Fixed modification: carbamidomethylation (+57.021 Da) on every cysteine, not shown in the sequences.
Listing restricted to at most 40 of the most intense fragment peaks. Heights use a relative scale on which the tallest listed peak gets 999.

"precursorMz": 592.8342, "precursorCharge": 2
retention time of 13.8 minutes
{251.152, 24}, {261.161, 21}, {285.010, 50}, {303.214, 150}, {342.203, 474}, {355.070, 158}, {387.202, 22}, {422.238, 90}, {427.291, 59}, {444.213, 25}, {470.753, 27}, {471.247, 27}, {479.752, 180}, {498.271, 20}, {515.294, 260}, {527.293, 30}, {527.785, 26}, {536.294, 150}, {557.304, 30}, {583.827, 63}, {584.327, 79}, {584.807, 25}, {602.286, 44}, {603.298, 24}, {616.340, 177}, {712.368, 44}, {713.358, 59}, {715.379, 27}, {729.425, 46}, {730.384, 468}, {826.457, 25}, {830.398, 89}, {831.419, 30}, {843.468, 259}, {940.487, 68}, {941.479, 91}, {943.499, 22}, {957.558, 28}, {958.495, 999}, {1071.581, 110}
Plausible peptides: {"IIDINTPDRK": "99%"}
Modified residues: none
Cleavages seen: 7 of 9
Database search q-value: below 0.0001
From protein: Small ribosomal subunit protein bS1 (BHS09_18710, A0A4Y6CGN8)
Precursor neutral mass: 1183.654 Da
Assigned peaks:
303.214: y2
342.203: b3
422.238: y7++
479.752: y8++
498.271: y4-NH3
515.294: y4
527.293: y9-H2O++
527.785: y9-NH3++
536.294: y9++
583.827: precursor-H2O++
584.327: precursor-NH3++
616.340: y5
712.368: y6-H2O
713.358: y6-NH3
730.384: y6
843.468: y7
940.487: y8-H2O
958.495: y8
1071.581: y9

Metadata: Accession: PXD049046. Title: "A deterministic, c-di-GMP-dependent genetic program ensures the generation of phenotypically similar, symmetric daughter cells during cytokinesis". Source organism: Myxococcus xanthus. Proteolytic enzyme: trypsin. The instrument in this experiment was Orbitrap Exploris 480; ions were fragmented by HCD.